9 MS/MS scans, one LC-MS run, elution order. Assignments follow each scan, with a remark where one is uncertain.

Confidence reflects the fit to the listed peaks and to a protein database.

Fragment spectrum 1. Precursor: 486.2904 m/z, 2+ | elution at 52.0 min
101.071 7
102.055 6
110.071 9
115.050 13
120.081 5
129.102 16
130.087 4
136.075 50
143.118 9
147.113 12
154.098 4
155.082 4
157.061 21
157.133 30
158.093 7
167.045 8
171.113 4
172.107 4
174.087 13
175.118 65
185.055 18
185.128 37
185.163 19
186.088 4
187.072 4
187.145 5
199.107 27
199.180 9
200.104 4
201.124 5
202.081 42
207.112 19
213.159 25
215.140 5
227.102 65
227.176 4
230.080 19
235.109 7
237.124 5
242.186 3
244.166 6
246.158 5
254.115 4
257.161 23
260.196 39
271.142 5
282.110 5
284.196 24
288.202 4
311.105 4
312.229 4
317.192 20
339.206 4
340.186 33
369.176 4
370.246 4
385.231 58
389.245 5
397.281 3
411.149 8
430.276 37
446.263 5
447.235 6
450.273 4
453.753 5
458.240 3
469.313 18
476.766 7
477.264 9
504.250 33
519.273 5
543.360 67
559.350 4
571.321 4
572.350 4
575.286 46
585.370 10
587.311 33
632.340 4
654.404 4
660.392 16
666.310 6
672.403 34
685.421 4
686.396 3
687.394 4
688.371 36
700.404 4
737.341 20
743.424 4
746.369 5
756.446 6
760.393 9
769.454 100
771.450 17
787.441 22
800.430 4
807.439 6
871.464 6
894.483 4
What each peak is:
m/z 175.118: y(1)
m/z 447.235: y(5)
m/z 504.250: y(6)
m/z 575.286: y(7)
m/z 688.371: y(8)
m/z 787.441: y(9)
m/z 185.128: b(2)
m/z 284.196: b(3)
m/z 397.281: b(4)
m/z 158.093: y(1)-NH3
m/z 157.133: a(2)
m/z 186.088: AGG internal
Best candidate: AIVLAGGAGSR
Conf.: likely
Competing matches: n/a
Observed mass: 970.566 Da

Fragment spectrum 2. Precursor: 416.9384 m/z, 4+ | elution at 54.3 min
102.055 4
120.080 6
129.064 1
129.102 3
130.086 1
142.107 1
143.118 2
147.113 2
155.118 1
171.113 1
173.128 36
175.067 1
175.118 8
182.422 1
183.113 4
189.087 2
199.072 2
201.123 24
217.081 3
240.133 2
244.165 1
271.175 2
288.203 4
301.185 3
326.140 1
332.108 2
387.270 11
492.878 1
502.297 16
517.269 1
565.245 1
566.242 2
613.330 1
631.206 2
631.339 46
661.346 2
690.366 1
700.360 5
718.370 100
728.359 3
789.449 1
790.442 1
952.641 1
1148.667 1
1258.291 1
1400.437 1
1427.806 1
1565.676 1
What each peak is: none
Best candidate: none found
Observed mass: 1663.724 Da

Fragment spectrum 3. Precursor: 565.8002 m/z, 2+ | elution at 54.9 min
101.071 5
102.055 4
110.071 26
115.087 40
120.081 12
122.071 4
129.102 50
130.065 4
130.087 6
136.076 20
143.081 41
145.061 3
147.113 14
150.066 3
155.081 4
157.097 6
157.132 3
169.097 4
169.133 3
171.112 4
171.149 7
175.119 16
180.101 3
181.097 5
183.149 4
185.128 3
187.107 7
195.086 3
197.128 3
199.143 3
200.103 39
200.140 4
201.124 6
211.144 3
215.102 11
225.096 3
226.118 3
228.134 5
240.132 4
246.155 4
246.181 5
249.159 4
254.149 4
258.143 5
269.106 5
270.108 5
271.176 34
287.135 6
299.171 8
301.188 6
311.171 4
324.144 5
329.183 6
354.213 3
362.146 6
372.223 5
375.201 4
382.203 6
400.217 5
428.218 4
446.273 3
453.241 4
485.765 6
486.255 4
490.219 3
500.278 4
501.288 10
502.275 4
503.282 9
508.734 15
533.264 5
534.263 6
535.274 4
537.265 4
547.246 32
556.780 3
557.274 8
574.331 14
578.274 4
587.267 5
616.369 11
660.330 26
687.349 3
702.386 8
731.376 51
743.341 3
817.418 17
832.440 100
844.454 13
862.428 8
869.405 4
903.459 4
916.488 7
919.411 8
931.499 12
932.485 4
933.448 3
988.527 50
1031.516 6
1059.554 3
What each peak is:
m/z 175.119: y(1)
m/z 246.155: y(2)
m/z 375.201: y(3)
m/z 490.219: y(4)
m/z 547.246: y(5)
m/z 660.330: y(6)
m/z 731.376: y(7)
m/z 844.454: y(8)
m/z 931.499: y(9)
m/z 1059.554: y(11)
m/z 143.081: b(2)
m/z 200.103: b(3)
m/z 287.135: b(4)
m/z 400.217: b(5)
m/z 382.203: b(5)-H2O
m/z 453.241: b(6)-H2O
m/z 115.087: a(2)
m/z 372.223: a(5)
m/z 556.780: parent-H2O²⁺
m/z 557.274: parent-NH3²⁺
m/z 240.132: GSL-H2O internal
m/z 258.143: GSL internal
m/z 329.183: AGSL internal
m/z 102.055: imm E
Best candidate: AAGSLAIGDEAR
Conf.: very likely
Competing matches: n/a
Mods: none | Observed mass: 1129.586 Da | Residues whose order the peaks leave open: none
Likely co-fragmented peptide: VDVDQGALASR, 2+, precursor 565.79. Ions: b(2) 215.102, y(4) 446.273, y(6) 574.331, y(7) 702.386, y(8) 817.418, y(9) 916.488, y(10) 1031.516

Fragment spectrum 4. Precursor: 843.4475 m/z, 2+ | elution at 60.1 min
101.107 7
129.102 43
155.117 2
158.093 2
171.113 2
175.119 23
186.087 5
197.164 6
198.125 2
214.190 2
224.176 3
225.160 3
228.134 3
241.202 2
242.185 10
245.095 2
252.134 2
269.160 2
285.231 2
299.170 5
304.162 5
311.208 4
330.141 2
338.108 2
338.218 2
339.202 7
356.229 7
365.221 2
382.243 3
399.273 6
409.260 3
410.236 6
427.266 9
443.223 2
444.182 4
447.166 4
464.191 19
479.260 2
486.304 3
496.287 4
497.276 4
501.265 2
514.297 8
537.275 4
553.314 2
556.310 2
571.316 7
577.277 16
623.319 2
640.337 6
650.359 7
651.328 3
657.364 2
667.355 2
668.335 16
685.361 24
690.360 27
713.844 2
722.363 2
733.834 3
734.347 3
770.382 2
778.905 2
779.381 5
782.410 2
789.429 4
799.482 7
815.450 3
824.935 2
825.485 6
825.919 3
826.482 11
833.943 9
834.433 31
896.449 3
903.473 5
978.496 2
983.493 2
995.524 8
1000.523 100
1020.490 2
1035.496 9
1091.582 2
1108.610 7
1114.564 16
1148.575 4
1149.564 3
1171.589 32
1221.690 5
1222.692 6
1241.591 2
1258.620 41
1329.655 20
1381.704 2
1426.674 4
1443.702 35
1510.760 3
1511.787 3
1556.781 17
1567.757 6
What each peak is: none
Best candidate: unknown
Observed mass: 1684.880 Da

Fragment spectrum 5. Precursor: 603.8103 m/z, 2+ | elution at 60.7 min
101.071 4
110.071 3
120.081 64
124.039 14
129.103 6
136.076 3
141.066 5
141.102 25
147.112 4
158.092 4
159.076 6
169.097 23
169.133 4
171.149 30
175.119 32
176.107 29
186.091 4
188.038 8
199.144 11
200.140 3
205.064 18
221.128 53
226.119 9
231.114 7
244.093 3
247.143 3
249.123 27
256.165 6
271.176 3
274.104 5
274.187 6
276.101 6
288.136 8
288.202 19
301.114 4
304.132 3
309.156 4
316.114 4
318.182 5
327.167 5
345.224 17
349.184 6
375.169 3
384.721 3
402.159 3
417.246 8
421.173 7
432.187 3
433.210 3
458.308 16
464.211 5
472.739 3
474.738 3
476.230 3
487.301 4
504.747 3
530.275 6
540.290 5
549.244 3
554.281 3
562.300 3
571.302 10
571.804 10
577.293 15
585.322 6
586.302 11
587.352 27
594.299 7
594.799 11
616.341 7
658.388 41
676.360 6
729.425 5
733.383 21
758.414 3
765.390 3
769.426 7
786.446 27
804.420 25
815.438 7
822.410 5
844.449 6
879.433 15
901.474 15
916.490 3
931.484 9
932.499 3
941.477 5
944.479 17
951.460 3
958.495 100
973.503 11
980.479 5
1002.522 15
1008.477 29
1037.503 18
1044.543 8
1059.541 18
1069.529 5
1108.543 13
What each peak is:
m/z 175.119: y(1)
m/z 274.187: y(2)
m/z 345.224: y(3)
m/z 458.308: y(4)
m/z 587.352: y(5)
m/z 658.388: y(6)
m/z 786.446: y(7)
m/z 901.474: y(8)
m/z 958.495: y(9)
m/z 1059.541: y(10)
m/z 530.275: y(10)²⁺
m/z 249.123: b(2)
m/z 421.173: b(4)
m/z 158.092: y(1)-NH3
m/z 769.426: y(7)-NH3
m/z 384.721: y(7)-H2O²⁺
m/z 231.114: b(2)-H2O
m/z 288.136: b(3)-H2O
m/z 221.128: a(2)
m/z 594.799: parent-H2O²⁺
m/z 141.066: TG-H2O internal
m/z 159.076: TG internal
m/z 244.093: DQ internal
m/z 274.104: TGD internal
m/z 301.114: GDQ internal
m/z 402.159: TGDQ internal
m/z 101.071: imm Q
m/z 120.081: imm F
Best candidate: FTGDQAEIAVR
Conf.: near certain
Competing matches: n/a
Mods: none | Protein: Precorrin-8x methylmutase (cobH, Q1M5A5) | Location: 30-40 | Observed mass: 1205.606 Da | Residues whose order the peaks leave open: none
Likely co-fragmented peptide: VVGM(+15.99)AGVLDSSR, 2+, precursor 603.82. Ions: b(2) 199.144, b(3) 256.165, y(3) 349.184, y(4) 464.211, y(5) 577.293, y(6) 676.360, y(7) 733.383, y(8) 804.420, y(9) 951.460, y(10) 1008.477

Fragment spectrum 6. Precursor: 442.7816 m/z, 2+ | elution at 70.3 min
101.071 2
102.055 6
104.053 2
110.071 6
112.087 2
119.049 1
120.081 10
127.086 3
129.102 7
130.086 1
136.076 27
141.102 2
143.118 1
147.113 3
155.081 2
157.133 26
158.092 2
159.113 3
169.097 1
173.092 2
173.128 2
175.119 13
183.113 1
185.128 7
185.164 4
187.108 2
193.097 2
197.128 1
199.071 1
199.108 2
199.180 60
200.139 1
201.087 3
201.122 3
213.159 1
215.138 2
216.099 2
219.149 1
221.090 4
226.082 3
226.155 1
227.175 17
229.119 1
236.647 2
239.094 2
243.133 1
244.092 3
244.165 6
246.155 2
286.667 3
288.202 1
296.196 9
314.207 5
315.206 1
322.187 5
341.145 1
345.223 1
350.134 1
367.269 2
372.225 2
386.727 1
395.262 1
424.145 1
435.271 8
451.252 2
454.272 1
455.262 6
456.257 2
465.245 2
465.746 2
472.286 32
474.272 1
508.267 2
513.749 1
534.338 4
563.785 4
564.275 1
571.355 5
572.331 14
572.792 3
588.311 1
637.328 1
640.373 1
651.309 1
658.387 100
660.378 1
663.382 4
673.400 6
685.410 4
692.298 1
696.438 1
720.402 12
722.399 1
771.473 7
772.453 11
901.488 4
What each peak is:
m/z 175.119: y(1)
m/z 472.286: y(4)
m/z 236.647: y(4)²⁺
m/z 571.355: y(5)
m/z 658.387: y(6)
m/z 771.473: y(7)
m/z 227.175: b(2)
m/z 314.207: b(3)
m/z 158.092: y(1)-NH3
m/z 454.272: y(4)-H2O
m/z 455.262: y(4)-NH3
m/z 640.373: y(6)-H2O
m/z 296.196: b(3)-H2O
m/z 395.262: b(4)-H2O
m/z 199.180: a(2)
m/z 159.113: SV-CO internal
m/z 169.097: SV-H2O internal
m/z 173.128: IS-CO internal
m/z 183.113: IS-H2O internal
m/z 187.108: SV internal
m/z 197.128: VP internal
m/z 199.108: PT internal
m/z 201.122: IS internal
m/z 112.087: imm R-NH3
Best candidate: LISVPTVR
Conf.: very likely
Competing matches: n/a
Mods: none | Protein: Pantothenate synthetase (panC, Q1M4A1) | Location: 170-177 | Observed mass: 883.549 Da | Residues whose order the peaks leave open: P5-V7
Likely co-fragmented peptide: YGEVFLR, 2+, precursor 442.24. Ions: b(2) 221.090, y(2) 288.202, b(3) 350.134, y(3) 435.271, y(4) 534.338, y(5) 663.382, y(6) 720.402

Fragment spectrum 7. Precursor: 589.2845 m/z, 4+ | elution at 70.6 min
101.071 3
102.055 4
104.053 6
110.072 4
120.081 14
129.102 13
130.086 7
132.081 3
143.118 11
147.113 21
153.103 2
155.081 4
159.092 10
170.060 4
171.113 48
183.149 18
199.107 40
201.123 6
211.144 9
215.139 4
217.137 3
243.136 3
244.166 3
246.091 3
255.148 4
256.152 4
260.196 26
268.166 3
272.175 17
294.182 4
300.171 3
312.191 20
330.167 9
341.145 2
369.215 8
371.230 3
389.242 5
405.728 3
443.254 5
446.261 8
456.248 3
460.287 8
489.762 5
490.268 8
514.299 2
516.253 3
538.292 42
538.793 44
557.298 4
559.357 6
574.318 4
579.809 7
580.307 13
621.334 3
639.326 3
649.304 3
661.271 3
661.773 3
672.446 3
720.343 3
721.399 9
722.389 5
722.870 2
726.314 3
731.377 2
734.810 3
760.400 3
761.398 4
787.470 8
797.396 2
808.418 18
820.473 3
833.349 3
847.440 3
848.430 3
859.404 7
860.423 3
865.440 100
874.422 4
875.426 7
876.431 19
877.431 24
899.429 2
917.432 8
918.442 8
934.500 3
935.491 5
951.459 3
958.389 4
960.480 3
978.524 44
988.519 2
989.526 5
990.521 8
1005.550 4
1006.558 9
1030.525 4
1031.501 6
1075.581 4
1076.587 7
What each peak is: none
Best candidate: none found
Observed mass: 2353.109 Da

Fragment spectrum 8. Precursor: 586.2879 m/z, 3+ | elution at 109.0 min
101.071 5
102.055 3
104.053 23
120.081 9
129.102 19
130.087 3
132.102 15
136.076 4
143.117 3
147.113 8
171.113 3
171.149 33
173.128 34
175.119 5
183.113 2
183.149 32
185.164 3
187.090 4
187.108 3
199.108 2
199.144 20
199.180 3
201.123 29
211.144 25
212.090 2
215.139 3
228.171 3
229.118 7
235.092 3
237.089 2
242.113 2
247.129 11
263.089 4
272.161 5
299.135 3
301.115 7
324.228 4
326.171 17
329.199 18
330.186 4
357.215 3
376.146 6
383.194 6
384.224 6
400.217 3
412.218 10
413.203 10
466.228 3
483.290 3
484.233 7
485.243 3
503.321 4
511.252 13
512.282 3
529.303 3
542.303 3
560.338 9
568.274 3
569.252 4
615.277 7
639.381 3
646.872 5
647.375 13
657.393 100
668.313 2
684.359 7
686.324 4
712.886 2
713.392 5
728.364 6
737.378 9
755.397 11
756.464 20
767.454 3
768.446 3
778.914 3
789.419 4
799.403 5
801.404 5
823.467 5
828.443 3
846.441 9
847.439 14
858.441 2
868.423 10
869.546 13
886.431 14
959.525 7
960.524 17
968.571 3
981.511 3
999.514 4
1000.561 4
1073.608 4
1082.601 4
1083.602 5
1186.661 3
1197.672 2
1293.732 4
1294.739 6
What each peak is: none
Best candidate: no reliable match
Observed mass: 1755.842 Da
A peptide near this m/z would explain some peaks: TVAPTVDAMIVPGSGLVK, 3+, precursor 585.66. Ions: y(1) 147.113, b(2) 201.123, b(3) 272.161, y(5) 503.321, y(6) 560.338, y(7) 657.393, b(7) 684.359, b(8) 755.397, y(8) 756.464, y(9) 869.546, b(9) 886.431, b(10) 999.514

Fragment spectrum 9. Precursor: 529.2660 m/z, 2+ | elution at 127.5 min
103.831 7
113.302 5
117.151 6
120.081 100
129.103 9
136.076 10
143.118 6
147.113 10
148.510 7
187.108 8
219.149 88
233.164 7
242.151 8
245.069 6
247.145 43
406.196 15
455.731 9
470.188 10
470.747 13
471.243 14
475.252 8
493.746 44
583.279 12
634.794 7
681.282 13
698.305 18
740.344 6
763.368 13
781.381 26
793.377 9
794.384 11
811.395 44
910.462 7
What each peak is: none
Best candidate: none found
Observed mass: 1056.517 Da

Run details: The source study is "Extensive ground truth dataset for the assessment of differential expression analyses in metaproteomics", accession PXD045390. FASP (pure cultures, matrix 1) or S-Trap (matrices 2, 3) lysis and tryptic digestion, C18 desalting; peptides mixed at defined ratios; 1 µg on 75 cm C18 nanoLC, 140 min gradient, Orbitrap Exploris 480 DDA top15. The digestion used trypsin. Instrument used: Orbitrap Exploris 480. Fragmentation used: HCD.